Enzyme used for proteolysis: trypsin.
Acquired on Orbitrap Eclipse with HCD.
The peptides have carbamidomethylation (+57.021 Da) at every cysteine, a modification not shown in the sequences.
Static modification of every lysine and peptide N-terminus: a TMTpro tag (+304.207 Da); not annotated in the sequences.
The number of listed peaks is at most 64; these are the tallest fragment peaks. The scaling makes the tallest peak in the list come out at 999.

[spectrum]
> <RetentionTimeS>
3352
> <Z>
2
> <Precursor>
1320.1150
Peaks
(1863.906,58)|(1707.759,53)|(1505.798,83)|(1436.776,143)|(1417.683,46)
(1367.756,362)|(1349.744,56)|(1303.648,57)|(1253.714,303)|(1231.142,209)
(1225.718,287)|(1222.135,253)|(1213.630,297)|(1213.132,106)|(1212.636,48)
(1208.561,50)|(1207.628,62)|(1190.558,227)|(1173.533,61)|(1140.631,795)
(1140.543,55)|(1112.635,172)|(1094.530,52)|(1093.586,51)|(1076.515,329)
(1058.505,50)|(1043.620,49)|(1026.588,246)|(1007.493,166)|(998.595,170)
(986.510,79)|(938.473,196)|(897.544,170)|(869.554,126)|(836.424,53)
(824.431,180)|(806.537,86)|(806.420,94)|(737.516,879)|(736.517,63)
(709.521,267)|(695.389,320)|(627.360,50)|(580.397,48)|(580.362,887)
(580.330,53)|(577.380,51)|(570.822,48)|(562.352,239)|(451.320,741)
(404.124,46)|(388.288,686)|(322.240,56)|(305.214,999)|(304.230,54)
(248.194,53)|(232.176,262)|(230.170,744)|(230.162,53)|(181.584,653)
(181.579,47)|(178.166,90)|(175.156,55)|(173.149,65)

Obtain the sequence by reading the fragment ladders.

A precursor at m/z 1320.1150 with charge 2+ means a neutral mass of 2638.215 Da.

y series read C-terminus first; origin at water plus a proton (19.018):
y1 451.320: +432.302 = K(+304.21)
y2 580.362: +129.042 = E
y3 695.389: +115.027 = D
y4 824.431: +129.042 = E
y5 938.473: +114.042 = N
Remainder from the last y ion to MH+: 1700.75 = residues not identified by this step

The b series is read from the N-terminus and starts from a proton (1.007):
b1 737.516: +736.509 = K(+304.21) with the terminal +304.21
b2 897.544: +160.028 = C(+57.02)
b3 1026.588: +129.044 = E
b4 1140.631: +114.043 = N
b5 1253.714: +113.083 = L/I
b6 1367.756: +114.042 = N

The complement of y 938.473 lies 334.00 from b 1367.756: residues not identified by this step

Reading, N- to C-terminus: KCENLN<gap 334.00>NEDEK (unresolved stretches are given as masses). Read L as L or I.

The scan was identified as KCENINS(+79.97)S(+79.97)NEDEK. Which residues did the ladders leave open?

The gap of 334.00 is S(+79.97)S(+79.97), calculated 333.997.
Whole peptide: calculated 2638.217 Da, measured 2638.215.

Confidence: confident
Ions assigned:
* 305.214 = cleaved tag
* 404.124 = internal CEN
* 451.320 = y_1
* 562.352 = y_2-H2O
* 580.362 = y_2
* 695.389 = y_3
* 709.521 = a_1
* 737.516 = b_1
* 806.420 = y_4-H2O
* 824.431 = y_4
* 869.554 = a_2
* 897.544 = b_2
* 938.473 = y_5
* 998.595 = a_3
* 1007.493 = y_6-H3PO4
* 1026.588 = b_3
* 1112.635 = a_4
* 1140.631 = b_4
* 1225.718 = a_5
* 1253.714 = b_5
* 1349.744 = b_6-H2O
* 1367.756 = b_6
* 1436.776 = b_7-H3PO4